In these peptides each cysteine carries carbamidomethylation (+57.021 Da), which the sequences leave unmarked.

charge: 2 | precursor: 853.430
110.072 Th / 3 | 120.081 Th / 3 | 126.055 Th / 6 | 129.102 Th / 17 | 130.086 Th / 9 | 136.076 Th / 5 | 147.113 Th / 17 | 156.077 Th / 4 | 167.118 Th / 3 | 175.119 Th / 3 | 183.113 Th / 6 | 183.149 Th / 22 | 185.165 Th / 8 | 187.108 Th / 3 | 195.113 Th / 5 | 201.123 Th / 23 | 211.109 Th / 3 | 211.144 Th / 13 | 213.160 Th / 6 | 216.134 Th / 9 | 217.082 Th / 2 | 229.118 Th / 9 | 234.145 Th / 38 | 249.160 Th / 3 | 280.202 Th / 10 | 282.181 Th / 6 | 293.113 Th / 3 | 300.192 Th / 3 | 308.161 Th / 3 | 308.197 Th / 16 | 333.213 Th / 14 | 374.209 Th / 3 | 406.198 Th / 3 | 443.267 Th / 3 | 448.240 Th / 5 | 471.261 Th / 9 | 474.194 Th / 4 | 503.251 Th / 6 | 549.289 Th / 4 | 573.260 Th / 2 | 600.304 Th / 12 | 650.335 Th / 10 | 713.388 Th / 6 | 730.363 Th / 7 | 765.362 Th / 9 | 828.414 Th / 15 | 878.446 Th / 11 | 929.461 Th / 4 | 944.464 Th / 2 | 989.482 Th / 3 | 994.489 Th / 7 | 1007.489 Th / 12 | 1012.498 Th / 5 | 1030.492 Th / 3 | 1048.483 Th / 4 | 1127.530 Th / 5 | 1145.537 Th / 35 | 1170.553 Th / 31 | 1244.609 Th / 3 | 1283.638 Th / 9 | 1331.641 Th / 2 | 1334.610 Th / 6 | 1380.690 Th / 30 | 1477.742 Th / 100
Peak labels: 129.102: y1-H2O | 130.086: y1-NH3 | 136.076: immonium Y | 147.113: y1 | 167.118: PP-CO internal | 183.149: PI-CO internal | 187.108: VS internal | 195.113: PP internal | 201.123: a2 | 211.109: b2-H2O | 211.144: PI internal | 216.134: y2-H2O | 217.082: DT internal | 229.118: b2 | 234.145: y2 | 293.113: YE internal | 308.161: b3-H2O | 308.197: PPI internal | 333.213: y3 | 374.209: PIY internal | 406.198: IYE internal | 448.240: y4 | 471.261: PPIY internal | 503.251: PIYE internal | 549.289: y5 | 600.304: PPIYE internal | 650.335: y6 | 713.388: PPIYEL internal | 730.363: y13-H2O^2 | 765.362: y7 | 828.414: b7 | 878.446: y8 | 989.482: y9-H2O | 1007.489: y9 | 1170.553: y10 | 1283.638: y11 | 1380.690: y12 | 1477.742: y13
Ranked matches: {"EVPPIYELDTTDVSK": "99%"}
Elemental formula: C76H120N16O28
Calculated mass: 1704.8458 Da
Share of listed intensity explained: 77%
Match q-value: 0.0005
Observed mass: 1704.845 Da
Order taken from the database: E1-V2

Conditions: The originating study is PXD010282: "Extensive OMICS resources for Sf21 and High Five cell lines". Organisms in this study: Spodoptera frugiperda and Trichoplusia ni. Recorded for this sample: strain: Sf21; material: cells; extract: tryptic peptides, high pH reversed-phase prefractionated; method: MaxQuant Andromeda peak list, HCD FTMS. The protein sample was treated with trypsin for digestion. These are deconvoluted peaks, so an ion of higher charge, the precursor included, can appear at its 1+ m/z.